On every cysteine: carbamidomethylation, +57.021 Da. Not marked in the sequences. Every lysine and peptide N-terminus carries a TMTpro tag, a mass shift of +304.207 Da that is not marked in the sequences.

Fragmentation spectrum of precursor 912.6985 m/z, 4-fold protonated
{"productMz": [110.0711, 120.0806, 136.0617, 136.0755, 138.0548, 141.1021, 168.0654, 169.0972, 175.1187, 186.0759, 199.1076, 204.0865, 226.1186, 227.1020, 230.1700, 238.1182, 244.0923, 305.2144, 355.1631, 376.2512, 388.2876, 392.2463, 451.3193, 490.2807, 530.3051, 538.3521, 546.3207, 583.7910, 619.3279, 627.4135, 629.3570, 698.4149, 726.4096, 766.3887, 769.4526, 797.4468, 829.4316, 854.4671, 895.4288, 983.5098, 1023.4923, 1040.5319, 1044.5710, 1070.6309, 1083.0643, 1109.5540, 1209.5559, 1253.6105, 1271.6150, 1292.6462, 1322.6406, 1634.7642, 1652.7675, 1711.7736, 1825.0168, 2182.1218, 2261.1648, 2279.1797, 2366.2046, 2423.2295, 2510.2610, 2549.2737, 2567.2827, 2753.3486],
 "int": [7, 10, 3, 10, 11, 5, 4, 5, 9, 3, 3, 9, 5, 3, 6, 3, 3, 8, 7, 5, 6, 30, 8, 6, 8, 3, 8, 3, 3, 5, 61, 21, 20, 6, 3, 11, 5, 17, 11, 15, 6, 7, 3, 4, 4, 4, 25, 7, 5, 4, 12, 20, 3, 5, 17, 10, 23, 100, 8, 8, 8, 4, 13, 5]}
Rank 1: SPGT[+79.9663]PAGEGSGSPPKW[+15.9949]QIGEQEFEALMR
ID confidence: firm, 99%
PTMs: phosphorylation on T4 and oxidation on W16
Explained intensity: 76%
Bond coverage: 18 of 27
From protein: Alpha-adducin (Add1, Q63028)
Location: 355-382
Taxon: Rattus norvegicus
Neutral mass: 3646.765 Da
Order taken from the database: P2-G3, T4-A6, G7-E8, P14-K15, W16-Q17, G19-E20, A25-M27
Peak identities: 175.1187 (y1) | 490.2807 (y4) | 619.3279 (y5) | 766.3887 (y6) | 1023.4923 (y8) | 1209.5559 (y10) | 1322.6406 (y11) | 1652.7675 (y13) | 2182.1218 (y15) | 2279.1797 (y16) | 2366.2046 (y17) | 2423.2295 (y18) | 2510.2610 (y19) | 2567.2827 (y20) | 392.2463 (b1) | 546.3207 (b3) | 895.4288 (b6) | 2753.3486 (b21) | 1634.7642 (y13-18) | 1083.0643 (y15-17(2+)) | 2261.1648 (y16-18) | 2549.2737 (y20-18) | 629.3570 (b4-98) | 726.4096 (b5-98) | 797.4468 (b6-98) | 854.4671 (b7-98) | 983.5098 (b8-98) | 1040.5319 (b9-98) | 1271.6150 (b12-98) | 141.1021 (internal PA-28) | 169.0972 (internal PA) | 226.1186 (internal PAG) | 244.0923 (internal GEG) | 355.1631 (internal PAGE) | 627.4135 (internal PPK) | 1070.6309 (internal PPKW[+15.9949]QI) | 120.0806 (imm(F)) | 305.2144 (tag ion)

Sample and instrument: The sample derives from Rattus norvegicus. Sample details: material: hippocampus; time: young adult (8 weeks old at start); extract: phosphopeptide enrichment; tmt mix: ethanol gavage and water gavage rats; fraction: 3. Proteolytic enzyme: trypsin. The mass spectrometer used for acquisition was Q Exactive HF.